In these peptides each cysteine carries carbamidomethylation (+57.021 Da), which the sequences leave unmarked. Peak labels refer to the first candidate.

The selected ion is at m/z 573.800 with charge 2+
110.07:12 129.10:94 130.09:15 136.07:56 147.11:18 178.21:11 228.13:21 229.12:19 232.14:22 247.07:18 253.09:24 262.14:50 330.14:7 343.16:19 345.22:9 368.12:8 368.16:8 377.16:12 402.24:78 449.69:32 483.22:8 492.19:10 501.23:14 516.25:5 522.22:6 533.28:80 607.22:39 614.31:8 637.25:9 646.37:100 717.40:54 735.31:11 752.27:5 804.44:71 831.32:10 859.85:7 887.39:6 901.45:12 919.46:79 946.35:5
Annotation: y2 (232.14); y3 (345.22); y4 (402.24); y5 (533.28); y6 (646.37); y7 (717.40); y8 (804.44); y9 (919.46); b3 (228.13); b4 (343.16); b6 (501.23); b7 (614.31); y5-NH3 (516.25); y9-H2O (901.45); b6-H2O (483.22); ID internal (229.12)
Proposed peptide: GGIDSALMGLGR
ID confidence: very high, 99%
Runners-up: n/a
Modified residues: none | Molecular formula: C47H83N15O16S | Explained intensity: 56% | Backbone bonds with an ion: 8 of 11 | Measured neutral mass: 1145.585 Da | Residues whose order the peaks leave open: G1-I3, G11-R12

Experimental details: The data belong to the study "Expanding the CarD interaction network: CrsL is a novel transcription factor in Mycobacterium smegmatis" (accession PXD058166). The sample was taken from Mycolicibacterium smegmatis. Sample details: material: cells; genotype: wild type (untagged); time: stationary phase (24 h); medium: Middlebrook 7H9 with 0.2% glycerol and 0.05% Tween 80; extract: anti-FLAG immunoprecipitation eluate. Enzyme: trypsin. Setup: Orbitrap Fusion Lumos, HCD.